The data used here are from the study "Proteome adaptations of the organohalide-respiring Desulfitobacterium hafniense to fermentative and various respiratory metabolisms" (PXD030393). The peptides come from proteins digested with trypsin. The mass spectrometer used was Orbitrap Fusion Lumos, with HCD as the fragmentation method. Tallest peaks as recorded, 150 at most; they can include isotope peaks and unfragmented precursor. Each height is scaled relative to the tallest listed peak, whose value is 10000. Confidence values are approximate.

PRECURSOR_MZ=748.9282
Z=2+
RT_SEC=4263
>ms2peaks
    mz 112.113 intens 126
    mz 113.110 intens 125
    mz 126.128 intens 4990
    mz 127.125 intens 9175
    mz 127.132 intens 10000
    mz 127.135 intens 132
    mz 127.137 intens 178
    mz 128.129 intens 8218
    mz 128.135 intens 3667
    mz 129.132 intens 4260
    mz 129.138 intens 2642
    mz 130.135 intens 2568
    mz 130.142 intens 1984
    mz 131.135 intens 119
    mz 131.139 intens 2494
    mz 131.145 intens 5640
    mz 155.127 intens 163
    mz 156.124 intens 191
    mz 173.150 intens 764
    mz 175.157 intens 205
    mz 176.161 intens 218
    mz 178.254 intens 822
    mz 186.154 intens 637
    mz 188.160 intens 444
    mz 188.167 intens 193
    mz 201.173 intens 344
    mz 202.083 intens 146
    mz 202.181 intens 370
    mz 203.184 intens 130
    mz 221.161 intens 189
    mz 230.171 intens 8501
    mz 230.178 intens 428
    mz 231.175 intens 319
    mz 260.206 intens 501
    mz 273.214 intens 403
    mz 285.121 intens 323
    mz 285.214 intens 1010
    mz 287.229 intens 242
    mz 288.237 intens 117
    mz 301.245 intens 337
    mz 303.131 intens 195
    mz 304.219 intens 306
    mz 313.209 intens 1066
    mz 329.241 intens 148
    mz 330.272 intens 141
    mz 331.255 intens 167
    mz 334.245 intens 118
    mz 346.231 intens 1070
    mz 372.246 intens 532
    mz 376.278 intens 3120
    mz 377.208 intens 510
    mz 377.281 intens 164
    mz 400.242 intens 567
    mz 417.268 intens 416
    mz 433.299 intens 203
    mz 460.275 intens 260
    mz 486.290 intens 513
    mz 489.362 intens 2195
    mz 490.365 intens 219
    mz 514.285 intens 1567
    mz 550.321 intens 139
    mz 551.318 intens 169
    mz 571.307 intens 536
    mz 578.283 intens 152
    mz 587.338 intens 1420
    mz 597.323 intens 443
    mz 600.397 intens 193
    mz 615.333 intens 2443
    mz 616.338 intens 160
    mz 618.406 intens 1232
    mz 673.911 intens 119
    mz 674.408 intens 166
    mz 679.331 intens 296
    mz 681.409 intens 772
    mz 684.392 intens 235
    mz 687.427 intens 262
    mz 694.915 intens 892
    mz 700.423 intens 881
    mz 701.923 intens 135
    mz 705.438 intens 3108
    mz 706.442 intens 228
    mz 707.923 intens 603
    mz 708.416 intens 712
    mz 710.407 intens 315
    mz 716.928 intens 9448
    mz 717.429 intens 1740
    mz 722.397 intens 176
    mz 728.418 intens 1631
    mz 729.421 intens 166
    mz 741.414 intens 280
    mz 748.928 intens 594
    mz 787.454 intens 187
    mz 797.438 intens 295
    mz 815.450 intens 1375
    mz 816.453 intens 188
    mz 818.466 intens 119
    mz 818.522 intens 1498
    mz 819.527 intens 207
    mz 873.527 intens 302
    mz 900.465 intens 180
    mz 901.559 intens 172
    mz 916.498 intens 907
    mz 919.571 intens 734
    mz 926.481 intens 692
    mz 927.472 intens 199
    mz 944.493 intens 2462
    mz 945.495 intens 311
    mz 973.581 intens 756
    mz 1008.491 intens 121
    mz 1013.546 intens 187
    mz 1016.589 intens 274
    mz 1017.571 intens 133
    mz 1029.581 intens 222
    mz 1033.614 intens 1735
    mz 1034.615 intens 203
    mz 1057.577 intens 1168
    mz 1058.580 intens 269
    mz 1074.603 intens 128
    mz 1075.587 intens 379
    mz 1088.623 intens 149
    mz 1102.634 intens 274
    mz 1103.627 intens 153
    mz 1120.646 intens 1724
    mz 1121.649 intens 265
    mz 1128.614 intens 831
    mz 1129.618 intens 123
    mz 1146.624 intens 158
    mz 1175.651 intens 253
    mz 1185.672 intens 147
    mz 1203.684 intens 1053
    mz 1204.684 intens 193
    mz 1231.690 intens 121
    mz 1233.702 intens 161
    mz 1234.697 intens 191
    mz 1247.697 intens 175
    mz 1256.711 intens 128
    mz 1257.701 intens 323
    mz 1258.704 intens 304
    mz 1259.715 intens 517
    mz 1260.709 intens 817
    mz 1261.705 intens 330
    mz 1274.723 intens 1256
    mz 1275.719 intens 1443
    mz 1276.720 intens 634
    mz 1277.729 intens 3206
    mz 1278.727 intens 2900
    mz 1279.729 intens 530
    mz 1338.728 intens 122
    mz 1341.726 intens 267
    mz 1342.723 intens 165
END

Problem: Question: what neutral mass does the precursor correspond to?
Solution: 1495.842 Da [(m/z − 1.00728) × 2].

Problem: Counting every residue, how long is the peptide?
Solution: Its length is 9 residues.

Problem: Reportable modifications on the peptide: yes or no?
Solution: Yes. To report: a TMT 6/10/11-plex tag on the N-terminus, oxidation on M1 and a TMT 6/10/11-plex tag on K9.

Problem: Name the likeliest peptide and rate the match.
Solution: [TMT6plex]-M[Oxidation]SNTISELK[TMT6plex] (0.99)

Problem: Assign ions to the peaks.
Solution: 126.128: reporter ion, 127.125: reporter ion, 127.132: reporter ion, 127.135: reporter ion, 127.137: reporter ion, 128.129: reporter ion, 128.135: reporter ion, 129.132: reporter ion, 129.138: reporter ion, 130.135: reporter ion, 130.142: reporter ion, 131.135: reporter ion, 131.139: reporter ion, 131.145: reporter ion, 230.171: tag ion, 231.175: tag ion M+1, 285.121: internal SNT-H2O, 303.131: internal SNT, 376.278: y1, 377.208: b1, 377.281: y1 M+1, 400.242: b2-CH4SO, 489.362: y2, 490.365: y2 M+1, 514.285: b3-CH4SO, 578.283: b3, 600.397: y3-H2O, 615.333: b4-CH4SO, 616.338: b4-CH4SO M+1, 618.406: y3, 679.331: b4, 687.427: y4-H2O, 705.438: y4, 706.442: y4 M+1, 716.928: prec-CH4SO++, 717.429: prec-CH4SO++ M+1, 728.418: b5-CH4SO, 729.421: b5-CH4SO M+1, 748.928: prec++, 815.450: b6-CH4SO, 816.453: b6-CH4SO M+1, 818.522: y5, 819.527: y5 M+1, 901.559: y6-H2O, 919.571: y6, 944.493: b7-CH4SO, 945.495: b7-CH4SO M+1, 1008.491: b7, 1016.589: y7-NH3, 1033.614: y7, 1034.615: y7 M+1, 1057.577: b8-CH4SO, 1058.580: b8-CH4SO M+1, 1102.634: y8-H2O, 1120.646: y8, 1121.649: y8 M+1

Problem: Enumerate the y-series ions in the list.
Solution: y1, y2, y3, y4, y5, y6, y7 and y8.

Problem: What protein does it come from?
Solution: FAD linked oxidase domain protein (Dhaf_4383, B8FVI6), residues 1 to 9.

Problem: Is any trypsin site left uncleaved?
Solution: None.